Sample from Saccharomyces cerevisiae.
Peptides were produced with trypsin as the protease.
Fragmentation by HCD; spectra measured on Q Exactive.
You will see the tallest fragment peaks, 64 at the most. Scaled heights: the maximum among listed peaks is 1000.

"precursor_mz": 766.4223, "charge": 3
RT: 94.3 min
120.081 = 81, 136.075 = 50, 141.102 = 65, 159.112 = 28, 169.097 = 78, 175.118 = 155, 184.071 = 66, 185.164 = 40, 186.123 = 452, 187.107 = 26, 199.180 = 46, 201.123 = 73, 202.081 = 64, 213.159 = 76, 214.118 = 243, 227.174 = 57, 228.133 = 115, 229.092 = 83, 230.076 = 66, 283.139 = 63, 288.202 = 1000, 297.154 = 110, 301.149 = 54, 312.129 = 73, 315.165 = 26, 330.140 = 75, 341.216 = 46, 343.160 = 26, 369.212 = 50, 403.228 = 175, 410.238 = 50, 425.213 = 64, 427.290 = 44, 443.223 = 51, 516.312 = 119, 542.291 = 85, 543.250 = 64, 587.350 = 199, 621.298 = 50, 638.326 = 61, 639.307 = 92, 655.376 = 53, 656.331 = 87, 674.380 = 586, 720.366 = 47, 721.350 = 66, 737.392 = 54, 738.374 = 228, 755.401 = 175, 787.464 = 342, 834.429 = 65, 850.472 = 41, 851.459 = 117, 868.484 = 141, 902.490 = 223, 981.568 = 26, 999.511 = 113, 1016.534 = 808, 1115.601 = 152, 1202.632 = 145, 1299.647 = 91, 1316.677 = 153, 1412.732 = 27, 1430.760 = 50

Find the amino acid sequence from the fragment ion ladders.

The precursor has m/z 766.4223 and charge 3+, which gives a neutral mass of 2296.245 Da.

y ladder, read from the C-terminal end, beginning with water plus a proton (19.018):
y1 175.118: +156.100 = R
y2 288.202: +113.084 = L/I
y3 403.228: +115.026 = D
y4 516.312: +113.084 = L/I
y5 587.350: +71.038 = A
y6 674.380: +87.030 = S
y7 787.464: +113.084 = L/I
y8 902.490: +115.026 = D
y9 1016.534: +114.044 = N
y10 1115.601: +99.067 = V
y11 1202.632: +87.031 = S
y12 1316.677: +114.045 = N
Difference between MH+ and the last y ion: 980.58 = an unresolved gap

b series, N-terminal residue first, counted from a proton (1.007):
b2 214.118: +213.111 = a gap, perhaps G + R, or N + V
b? 543.250: +329.132 = an unresolved gap
b? 656.331: +113.081 = L/I
b? 755.401: +99.070 = V
b? 868.484: +113.083 = L/I
b? 981.568: +113.084 = L/I

Result: [213.111 Da][329.132 Da]LVLLNSVNDLSALDLR, incomplete where a mass is shown. Each L may be isoleucine.

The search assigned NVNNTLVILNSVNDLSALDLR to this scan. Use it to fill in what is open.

The gap of 213.111 is NV, calculated 213.111.
The gap of 329.132 is NNT, calculated 329.134.
Its calculated mass is 2296.239 Da, and the precursor gives 2296.245.

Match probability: 99%
Identified fragments: 159.112 is internal SV-CO, 169.097 is internal SV-H2O, 175.118 is y1, 184.071 is internal NS-H2O, 185.164 is internal LV-CO, 186.123 is a2, 187.107 is internal SV, 199.180 is internal IL-CO, 201.123 is internal LS, 202.081 is internal NS, 213.159 is internal LV, 214.118 is b2, 227.174 is internal IL, 228.133 is internal LN, 229.092 is internal NN, 230.076 is internal ND, 283.139 is internal NSV-H2O, 288.202 is y2, 297.154 is internal LNS-H2O, 301.149 is internal NSV, 312.129 is internal NNT-H2O, 315.165 is internal LNS, 330.140 is internal NNT, 341.216 is internal ILN, 343.160 is internal NDL, 403.228 is y3, 427.290 is internal TLVI, 443.223 is internal NNTL, 516.312 is y4, 543.250 is b5, 587.350 is y5, 638.326 is b6-H2O, 639.307 is b6-NH3, 656.331 is b6, 674.380 is y6, 737.392 is b7-H2O, 738.374 is b7-NH3, 755.401 is b7, 787.464 is y7, 850.472 is b8-H2O, 851.459 is b8-NH3, 868.484 is b8, 902.490 is y8, 981.568 is b9, 999.511 is y9-NH3, 1016.534 is y9, 1115.601 is y10, 1202.632 is y11, 1299.647 is y12-NH3, 1316.677 is y12, 1412.732 is y13-NH3